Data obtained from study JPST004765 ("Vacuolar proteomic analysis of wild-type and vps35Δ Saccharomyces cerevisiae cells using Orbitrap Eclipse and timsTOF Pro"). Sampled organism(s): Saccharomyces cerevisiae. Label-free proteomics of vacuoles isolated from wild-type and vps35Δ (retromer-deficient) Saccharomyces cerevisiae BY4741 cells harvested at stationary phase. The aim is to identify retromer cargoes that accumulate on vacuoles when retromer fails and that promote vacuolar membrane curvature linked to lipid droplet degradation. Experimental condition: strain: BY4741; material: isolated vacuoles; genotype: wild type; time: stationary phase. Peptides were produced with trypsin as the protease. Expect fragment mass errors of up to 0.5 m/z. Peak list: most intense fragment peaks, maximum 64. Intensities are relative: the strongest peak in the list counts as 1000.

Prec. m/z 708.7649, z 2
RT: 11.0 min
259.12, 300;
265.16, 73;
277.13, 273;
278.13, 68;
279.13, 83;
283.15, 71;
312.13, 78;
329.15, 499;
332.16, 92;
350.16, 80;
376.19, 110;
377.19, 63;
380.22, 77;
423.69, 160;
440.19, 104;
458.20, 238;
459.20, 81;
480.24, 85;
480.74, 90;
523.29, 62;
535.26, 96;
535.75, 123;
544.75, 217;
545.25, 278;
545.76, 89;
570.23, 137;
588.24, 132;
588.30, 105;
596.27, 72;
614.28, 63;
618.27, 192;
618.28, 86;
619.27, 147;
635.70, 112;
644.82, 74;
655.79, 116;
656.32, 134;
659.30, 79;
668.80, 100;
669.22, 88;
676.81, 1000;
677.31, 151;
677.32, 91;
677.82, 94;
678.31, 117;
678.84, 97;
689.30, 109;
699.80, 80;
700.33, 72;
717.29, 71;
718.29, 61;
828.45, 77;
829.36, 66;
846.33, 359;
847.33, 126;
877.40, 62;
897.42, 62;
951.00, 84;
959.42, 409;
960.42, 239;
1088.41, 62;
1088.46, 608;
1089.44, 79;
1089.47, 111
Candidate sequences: {"HSM[Oxidation]SEEELEM[Oxidation]Y": "99%"}
Modifications: oxidation on M3 and oxidation on M10
Calculated mass: 1415.5221 Da
Error: -4.8 ppm
Bonds covered: 7 of 10
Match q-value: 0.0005
Source protein: Probable mannosyltransferase KTR4 (KTR4, P38131)
Neutral mass: 1415.515 Da
Order not shown by the fragments: H1-S4
Interpreted peaks: [(1088.46, "b9"), (329.15, "y2"), (959.42, "b8"), (846.33, "b7"), (960.42, "b8+i"), (458.20, "y3"), (544.75, "b9(2+)"), (618.27, "b10(2+)"), (423.69, "b7(2+)"), (570.23, "b5-H2O"), (588.24, "b5"), (847.33, "b7+i"), (689.30, "a6"), (440.19, "y3-H2O"), (480.24, "b8(2+)"), (459.20, "b4"), (699.80, "precursor-H2O(2+)"), (1089.44, "b9+i"), (312.13, "y2-NH3"), (828.45, "b7-H2O"), (717.29, "b6")]